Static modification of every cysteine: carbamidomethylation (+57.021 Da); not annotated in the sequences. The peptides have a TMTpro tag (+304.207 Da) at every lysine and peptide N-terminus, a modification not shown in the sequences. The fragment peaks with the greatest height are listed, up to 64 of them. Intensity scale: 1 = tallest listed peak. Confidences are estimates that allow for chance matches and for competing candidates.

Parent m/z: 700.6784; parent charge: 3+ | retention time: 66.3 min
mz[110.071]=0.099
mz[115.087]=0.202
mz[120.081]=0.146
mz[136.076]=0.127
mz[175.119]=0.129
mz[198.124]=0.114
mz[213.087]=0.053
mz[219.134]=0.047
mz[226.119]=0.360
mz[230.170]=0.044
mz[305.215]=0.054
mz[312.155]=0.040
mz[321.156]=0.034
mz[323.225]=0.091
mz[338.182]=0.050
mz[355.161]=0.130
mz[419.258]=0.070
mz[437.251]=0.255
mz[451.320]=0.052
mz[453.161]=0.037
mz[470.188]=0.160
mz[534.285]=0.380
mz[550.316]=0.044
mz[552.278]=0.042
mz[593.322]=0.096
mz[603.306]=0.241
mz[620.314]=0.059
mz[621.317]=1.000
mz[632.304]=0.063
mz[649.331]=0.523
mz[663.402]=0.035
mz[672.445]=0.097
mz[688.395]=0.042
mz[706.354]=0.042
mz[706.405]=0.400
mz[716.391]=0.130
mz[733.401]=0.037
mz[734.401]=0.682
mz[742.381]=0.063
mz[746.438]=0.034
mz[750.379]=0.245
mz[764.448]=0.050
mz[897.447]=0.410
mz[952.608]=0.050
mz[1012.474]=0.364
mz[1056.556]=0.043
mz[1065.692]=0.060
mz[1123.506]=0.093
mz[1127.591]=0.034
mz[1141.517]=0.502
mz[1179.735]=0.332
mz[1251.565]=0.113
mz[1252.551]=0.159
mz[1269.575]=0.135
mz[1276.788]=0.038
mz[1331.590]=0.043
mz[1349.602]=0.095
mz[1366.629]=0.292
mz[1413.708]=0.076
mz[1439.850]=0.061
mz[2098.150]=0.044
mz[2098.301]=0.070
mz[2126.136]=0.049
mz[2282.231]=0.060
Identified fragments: 175.119 (y1), 338.182 (y2), 437.251 (y3), 552.278 (y4), 649.331 (y5), 750.379 (y6), 897.447 (y7), 1012.474 (y8), 1141.517 (y9), 1269.575 (y10), 1366.629 (y11), 419.258 (b1), 534.285 (b2), 621.317 (b3), 734.401 (b4), 321.156 (y2-NH3), 632.304 (y5-NH3), 1123.506 (y9-H2O), 1251.565 (y10-H2O), 1252.551 (y10-NH3), 1349.602 (y11-NH3), 603.306 (b3-H2O), 716.391 (b4-H2O), 593.322 (a3), 706.405 (a4), 198.124 (internal PQ-CO), 213.087 (internal PD), 226.119 (internal PQ), 312.155 (internal PDV), 355.161 (internal PQE), 470.188 (internal PQED), 120.081 (imm. F), 136.076 (imm. Y), 305.215 (tag ion)
Possible peptides:
#1 NDSIPQEDFTPDVYR (0.99)
Modified residues: only the fixed ones
Mass error: +0.1 ppm
Order not shown by the fragments: none

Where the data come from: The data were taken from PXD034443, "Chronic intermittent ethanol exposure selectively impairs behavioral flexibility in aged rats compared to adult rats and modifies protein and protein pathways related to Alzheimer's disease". Sample source (organism): Rattus norvegicus. Peptides were generated by digestion with trypsin. Mass spectrometer: Q Exactive HF.